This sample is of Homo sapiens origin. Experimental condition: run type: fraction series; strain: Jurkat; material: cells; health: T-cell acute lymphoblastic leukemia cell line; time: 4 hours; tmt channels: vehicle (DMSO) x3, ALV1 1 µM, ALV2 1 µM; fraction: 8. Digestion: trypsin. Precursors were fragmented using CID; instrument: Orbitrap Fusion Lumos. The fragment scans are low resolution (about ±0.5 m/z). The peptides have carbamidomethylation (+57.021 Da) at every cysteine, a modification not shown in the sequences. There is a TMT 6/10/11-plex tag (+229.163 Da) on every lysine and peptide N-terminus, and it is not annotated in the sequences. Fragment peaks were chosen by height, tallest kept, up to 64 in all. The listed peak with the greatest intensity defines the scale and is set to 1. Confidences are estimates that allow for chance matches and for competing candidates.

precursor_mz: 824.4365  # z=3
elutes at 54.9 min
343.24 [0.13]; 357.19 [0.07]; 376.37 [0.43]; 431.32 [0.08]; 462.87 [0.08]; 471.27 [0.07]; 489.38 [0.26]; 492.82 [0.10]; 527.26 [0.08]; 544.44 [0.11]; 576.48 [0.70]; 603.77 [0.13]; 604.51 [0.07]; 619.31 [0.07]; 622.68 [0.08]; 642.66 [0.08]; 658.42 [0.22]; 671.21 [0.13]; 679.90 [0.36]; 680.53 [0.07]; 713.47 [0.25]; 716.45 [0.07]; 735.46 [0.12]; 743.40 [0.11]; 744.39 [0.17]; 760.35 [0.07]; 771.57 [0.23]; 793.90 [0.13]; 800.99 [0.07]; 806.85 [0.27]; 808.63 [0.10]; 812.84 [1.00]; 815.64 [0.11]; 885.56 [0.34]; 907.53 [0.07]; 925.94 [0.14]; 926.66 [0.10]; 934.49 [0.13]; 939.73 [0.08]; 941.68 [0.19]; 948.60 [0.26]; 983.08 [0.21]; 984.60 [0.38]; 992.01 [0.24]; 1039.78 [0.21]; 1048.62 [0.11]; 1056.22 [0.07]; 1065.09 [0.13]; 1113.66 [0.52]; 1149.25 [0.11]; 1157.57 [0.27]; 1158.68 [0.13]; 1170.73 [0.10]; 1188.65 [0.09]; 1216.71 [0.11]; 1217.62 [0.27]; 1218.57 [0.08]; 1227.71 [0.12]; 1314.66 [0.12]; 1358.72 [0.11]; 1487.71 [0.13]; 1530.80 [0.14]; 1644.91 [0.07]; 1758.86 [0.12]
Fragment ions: y1 +K (376.37), y2 +I (489.38), y3 +S (576.48), y4 +H (713.47), y4++ (357.19), y6 +NN (941.68), y8 +SE (1157.57), y9++ +S (622.68), y11 +GG (1358.72), y11++ (679.90), y12 +E (1487.71), y12++ (744.39), y13++ +V (793.90), y15++ +LN (907.53), y18++ +SNN (1065.09), b1 +L (343.24), b3 +SN (544.44), b4 +N (658.42), b5 +L (771.57), b6 +N (885.56), b7 +V (984.60), b7++ (492.82), b8 +E (1113.66), b9 +G (1170.73), b10 +G (1227.71), b11 +S (1314.66), b13 +SE (1530.80), b14 +N (1644.91), b15 +N (1758.86), b16++ +H (948.60), b17++ +S (992.01), b18++ +I (1048.62), y12-H2O++ (735.46), y18-H2O++ (1056.22), b3-NH3 (527.26), b16-H2O++ (939.73), b17-H2O++ (983.08), b18-H2O++ (1039.78), y8 isotope (1158.68)
Proposed peptides: {"LSNNLNVEGGSSENNHSIK": "secure, 99%"}
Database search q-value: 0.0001
From protein: Breast cancer type 2 susceptibility protein (BRCA2, P51587)
Protein positions: 2132-2150
Taxon: Homo sapiens
Residues whose order the peaks leave open: S2-N3, S12-E13